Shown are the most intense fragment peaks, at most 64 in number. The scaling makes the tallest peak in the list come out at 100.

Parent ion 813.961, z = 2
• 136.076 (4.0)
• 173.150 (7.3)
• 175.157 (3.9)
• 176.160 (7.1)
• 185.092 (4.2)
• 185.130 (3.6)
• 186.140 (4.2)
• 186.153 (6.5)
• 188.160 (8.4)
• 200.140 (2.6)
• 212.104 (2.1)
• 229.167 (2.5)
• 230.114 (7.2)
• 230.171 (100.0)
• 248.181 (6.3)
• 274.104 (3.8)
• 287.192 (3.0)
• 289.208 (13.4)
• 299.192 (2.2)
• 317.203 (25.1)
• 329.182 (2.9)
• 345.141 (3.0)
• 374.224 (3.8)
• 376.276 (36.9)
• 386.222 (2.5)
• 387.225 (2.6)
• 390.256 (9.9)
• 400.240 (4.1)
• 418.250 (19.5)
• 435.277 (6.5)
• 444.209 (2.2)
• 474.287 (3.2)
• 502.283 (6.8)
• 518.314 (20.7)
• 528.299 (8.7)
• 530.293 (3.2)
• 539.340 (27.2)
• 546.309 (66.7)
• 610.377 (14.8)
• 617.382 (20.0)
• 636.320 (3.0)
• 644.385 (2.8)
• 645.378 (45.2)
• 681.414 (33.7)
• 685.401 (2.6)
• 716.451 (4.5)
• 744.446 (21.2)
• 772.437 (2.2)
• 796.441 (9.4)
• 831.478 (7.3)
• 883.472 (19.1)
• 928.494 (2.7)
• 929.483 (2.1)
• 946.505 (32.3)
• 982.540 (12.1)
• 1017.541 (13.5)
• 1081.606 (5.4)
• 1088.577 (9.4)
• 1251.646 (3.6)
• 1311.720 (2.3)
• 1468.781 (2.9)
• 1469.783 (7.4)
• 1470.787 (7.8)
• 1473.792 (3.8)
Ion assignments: 376.276 [y1 +K(tmt)], 539.340 [y2 +Y], 610.377 [y3 +A], 681.414 [y4 +A], 796.441 [y5 +D], 883.472 [y6 +S], 982.540 [y7 +V], 1081.606 [y8 +V], 317.203 [b1 +(tmt)-S], 418.250 [b2 +T], 546.309 [b3 +Q], 645.378 [b4 +V], 744.446 [b5 +V], 831.478 [b6 +S], 946.505 [b7 +D], 1017.541 [b8 +A], 1088.577 [b9 +A], 1251.646 [b10 +Y], 400.240 [b2-H2O], 528.299 [b3-H2O], 928.494 [b7-H2O], 929.483 [b7-NH3], 289.208 [a1], 390.256 [a2], 518.314 [a3], 617.382 [a4], 716.451 [a5], 212.104 [int. TQ-H2O], 230.114 [int. TQ], 274.104 [int. SDA], 329.182 [int. TQV], 345.141 [int. SDAA], 136.076 [imm Y], 230.171 [intact tag]
Best candidate: (tmt)-STQVVSDAAYK(tmt) (99%)
Modified residues: a TMT 6/10/11-plex tag on the N-terminus and a TMT 6/10/11-plex tag on K11
Theoretical neutral mass: 1625.9030 Da
Explained intensity: 83%
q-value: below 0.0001
Taxon: Mus musculus
Measured neutral mass: 1625.907 Da
Order taken from the database: none

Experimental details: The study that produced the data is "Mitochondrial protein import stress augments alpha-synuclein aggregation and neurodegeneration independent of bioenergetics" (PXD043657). This sample is of Mus musculus origin. Conditions of this sample: material: spinal cord, Triton X-100 insoluble fraction; extract: 0.5% Triton X-100 insoluble fraction. Digestion: trypsin. The instrument was Orbitrap Fusion Lumos.